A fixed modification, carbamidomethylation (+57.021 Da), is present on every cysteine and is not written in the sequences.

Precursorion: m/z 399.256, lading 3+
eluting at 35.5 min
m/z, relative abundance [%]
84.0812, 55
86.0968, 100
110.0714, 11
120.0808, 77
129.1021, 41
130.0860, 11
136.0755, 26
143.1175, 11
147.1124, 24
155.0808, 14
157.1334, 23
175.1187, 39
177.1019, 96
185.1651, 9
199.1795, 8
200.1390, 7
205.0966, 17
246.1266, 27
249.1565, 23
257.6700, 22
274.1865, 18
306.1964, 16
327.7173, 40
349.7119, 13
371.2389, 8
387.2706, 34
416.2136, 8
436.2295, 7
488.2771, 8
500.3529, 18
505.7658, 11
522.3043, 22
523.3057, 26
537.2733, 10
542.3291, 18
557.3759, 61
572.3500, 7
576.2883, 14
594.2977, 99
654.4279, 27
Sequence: KKDGLPGLLVR
Match confidence: 0.50
Close rivals: KKDGLPGLIVR (0.50)
Neutral mass: 1194.746 Da
What each peak is (top candidate): 84.0812 imm. K-NH3 | 86.0968 imm. L/I | 129.1021 b2^2 | 175.1187 y1 | 274.1865 y2 | 327.7173 y6^2 | 387.2706 y3 | 500.3529 y4 | 542.3291 b5 | 557.3759 y5 | 654.4279 y6

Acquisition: Origin (species): Nasonia vitripennis. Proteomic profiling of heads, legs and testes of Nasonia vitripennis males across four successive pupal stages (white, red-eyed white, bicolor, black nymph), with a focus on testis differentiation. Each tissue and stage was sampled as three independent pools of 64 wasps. Digestion of the proteins employed trypsin. Data were collected on Q Exactive HF.